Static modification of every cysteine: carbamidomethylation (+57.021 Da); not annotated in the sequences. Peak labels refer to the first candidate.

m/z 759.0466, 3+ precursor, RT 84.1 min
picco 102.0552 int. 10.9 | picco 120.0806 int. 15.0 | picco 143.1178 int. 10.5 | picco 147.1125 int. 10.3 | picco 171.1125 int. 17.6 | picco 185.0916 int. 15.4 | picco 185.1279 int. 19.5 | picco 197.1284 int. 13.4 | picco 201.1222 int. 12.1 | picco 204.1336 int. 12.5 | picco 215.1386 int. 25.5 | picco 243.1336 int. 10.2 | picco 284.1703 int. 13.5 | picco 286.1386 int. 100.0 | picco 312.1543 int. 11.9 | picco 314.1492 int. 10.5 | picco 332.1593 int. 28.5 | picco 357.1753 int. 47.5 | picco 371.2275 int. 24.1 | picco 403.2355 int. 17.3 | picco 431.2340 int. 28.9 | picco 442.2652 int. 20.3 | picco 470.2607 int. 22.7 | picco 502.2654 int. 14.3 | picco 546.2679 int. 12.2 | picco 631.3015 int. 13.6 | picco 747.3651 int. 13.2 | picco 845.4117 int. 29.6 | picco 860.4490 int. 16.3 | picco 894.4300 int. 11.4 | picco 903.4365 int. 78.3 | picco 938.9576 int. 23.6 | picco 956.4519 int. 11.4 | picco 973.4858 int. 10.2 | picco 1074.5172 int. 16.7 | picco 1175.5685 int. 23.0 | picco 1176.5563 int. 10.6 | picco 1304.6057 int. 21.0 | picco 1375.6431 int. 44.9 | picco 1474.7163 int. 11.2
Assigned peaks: 102.06 imm. E | 120.08 imm. F | 143.12 a2 | 147.11 y1 | 171.11 b2 | 185.09 PS internal | 185.13 LA internal | 215.14 EI-CO internal | 243.13 EI internal | 284.17 y2 | 286.14 b3 | 314.15 PSF-H2O internal | 332.16 PSF internal | 357.18 GDLA internal | 431.23 y3 | 442.27 a5 | 470.26 b5 | 502.27 PSFVA internal | 546.27 y4 | 845.41 y7 | 894.43 y16-H2O(2+) | 903.44 y16(2+) | 938.96 y17(2+) | 956.45 y8-NH3 | 1074.52 y9 | 1175.57 y10 | 1304.61 y11 | 1375.64 y12 | 1474.72 y13
Putative peptide: LGDLAPSFVAETTQGEIDFHK
ID confidence: high, 99%
Could also be: none in contention
Modified residues: none | Molecular formula: C102H155N25O34 | Precursor mass error: +0.5 ppm | Matched intensity: 82% | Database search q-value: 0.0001 | Precursor neutral mass: 2274.118 Da | Order not fixed by the main ion series: L1-G2, P6-F8, T13-Q14, G15-I17

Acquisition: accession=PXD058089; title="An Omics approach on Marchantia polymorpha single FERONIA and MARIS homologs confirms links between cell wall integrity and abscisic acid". Organism: Marchantia polymorpha. Sample conditions: run type: fraction series; material: thallus with rhizoids; pooled conditions: Tak-1, Tak-2, Mpfer-1, Mpmri-1; extract: strong cation exchange fractionation; fraction: SCX fraction 6. Cleavage enzyme: trypsin. The mass spectrometer used was Q Exactive Plus, with HCD as the fragmentation method.